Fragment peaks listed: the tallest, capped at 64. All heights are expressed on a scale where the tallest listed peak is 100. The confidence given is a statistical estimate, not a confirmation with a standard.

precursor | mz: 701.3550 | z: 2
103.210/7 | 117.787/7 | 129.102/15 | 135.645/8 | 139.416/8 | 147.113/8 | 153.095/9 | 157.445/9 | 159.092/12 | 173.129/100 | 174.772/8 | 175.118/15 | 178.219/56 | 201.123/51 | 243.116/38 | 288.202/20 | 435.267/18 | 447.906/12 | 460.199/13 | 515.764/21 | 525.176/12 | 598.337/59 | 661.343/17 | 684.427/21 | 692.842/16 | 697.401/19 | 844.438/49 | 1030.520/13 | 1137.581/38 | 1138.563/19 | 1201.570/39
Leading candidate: SLGNWM[Oxidation]VYFLR
Confidence: secure
PTMs: oxidation on M6 | Molecular formula: C66H96N16O16S | Monoisotopic mass: 1400.6911 Da | Error: +3.1 ppm | Share of listed intensity explained: 64% | Order taken from the database: S1-L2, G3-N4
Fragment ions: [(159.09, "immonium W"), (173.13, "a2"), (175.12, "y1"), (201.12, "b2"), (288.20, "y2"), (435.27, "y3"), (515.76, "y7(2+)"), (598.34, "y4"), (692.84, "p-NH3(2+)"), (697.40, "y5"), (844.44, "y6"), (1030.52, "y7"), (1137.58, "y9-CH4SO"), (1201.57, "y9")]

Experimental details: Instrument: Orbitrap Fusion ETD, HCD. Sample: chemically synthesised peptides.